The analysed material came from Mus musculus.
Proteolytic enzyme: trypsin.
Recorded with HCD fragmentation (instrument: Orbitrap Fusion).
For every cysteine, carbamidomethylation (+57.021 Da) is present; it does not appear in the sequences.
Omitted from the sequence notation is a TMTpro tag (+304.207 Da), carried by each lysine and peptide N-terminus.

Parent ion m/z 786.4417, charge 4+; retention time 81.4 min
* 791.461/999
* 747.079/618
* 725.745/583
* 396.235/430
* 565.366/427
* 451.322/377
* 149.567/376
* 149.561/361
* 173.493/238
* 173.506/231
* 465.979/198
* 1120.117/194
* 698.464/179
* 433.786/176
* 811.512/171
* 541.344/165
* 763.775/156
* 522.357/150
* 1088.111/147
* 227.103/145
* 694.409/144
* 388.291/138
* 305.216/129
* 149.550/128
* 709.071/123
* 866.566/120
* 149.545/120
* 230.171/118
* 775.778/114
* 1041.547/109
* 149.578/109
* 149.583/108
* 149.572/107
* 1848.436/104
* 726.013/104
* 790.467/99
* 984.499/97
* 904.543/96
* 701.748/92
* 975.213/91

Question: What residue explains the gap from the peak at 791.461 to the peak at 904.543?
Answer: For a gap of 113.082, the match is leucine or isoleucine (L/I), with residue mass 113.084.

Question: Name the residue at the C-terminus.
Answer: Lysine, i.e. K.

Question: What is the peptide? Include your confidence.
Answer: KEPKPEPM(ox)EEDLPENK
Conf.: firm, 99%

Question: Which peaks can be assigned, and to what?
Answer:
y1+ 451.322
y2+ 565.366
y3+ 694.409
y4+ 791.461
y4++ 396.235
y5+ 904.543
b2+ 866.566
b2++ 433.786
b4++ 698.464
b4+++ 465.979
b6++ 811.512
b6+++ 541.344
b11++ 1120.117
b11+++ 747.079
int(EP) 227.103
whole tag 305.216